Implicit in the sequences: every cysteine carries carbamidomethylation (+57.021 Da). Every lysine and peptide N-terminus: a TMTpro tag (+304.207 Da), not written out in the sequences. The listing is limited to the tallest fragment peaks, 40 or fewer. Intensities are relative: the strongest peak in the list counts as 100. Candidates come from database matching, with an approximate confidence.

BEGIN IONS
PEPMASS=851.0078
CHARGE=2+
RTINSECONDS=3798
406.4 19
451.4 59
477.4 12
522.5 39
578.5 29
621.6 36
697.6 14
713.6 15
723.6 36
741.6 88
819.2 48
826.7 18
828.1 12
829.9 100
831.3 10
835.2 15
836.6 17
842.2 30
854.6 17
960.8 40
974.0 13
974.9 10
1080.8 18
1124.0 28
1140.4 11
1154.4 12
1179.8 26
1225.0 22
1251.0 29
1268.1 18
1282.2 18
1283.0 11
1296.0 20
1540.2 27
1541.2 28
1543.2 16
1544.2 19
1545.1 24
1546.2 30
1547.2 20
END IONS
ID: TATYLPEVAK [99%]
Molecular formula: C66[13C]14H131N13[15N]4O22; Theoretical neutral mass: 1700.0006 Da; Precursor mass error: +0.3 ppm; Explained intensity: 57%; Order not shown by the fragments: P6-E7
Interpreted peaks:
* 451.4 = y1
* 522.5 = y2
* 621.6 = y3
* 960.8 = y6
* 1124.0 = y7
* 1225.0 = y8
* 1296.0 = y9
* 406.4 = b1
* 477.4 = b2
* 578.5 = b3
* 741.6 = b4
* 854.6 = b5
* 1080.8 = b7
* 1179.8 = b8
* 1251.0 = b9
* 723.6 = b4-H2O
* 836.6 = b5-H2O
* 713.6 = a4
* 826.7 = a5
* 842.2 = prec-H2O²⁺

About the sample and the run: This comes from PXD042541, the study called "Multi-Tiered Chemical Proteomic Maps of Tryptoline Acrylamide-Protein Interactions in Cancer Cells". The sample under study is from Homo sapiens. The study maps protein targets of stereochemically defined, alkyne-tagged tryptoline acrylamide electrophiles (stereoprobes) in human cancer cells. It combines protein-directed and cysteine-directed activity-based protein profiling of compound-treated cells. Each run appears to combine several compound treatments in one multiplexed sample. The sample: strain: Ramos; material: cells. Peptides were produced with trypsin as the protease. Dissociation method: CID. Fragments were measured at unit resolution, so match them within 0.5 m/z.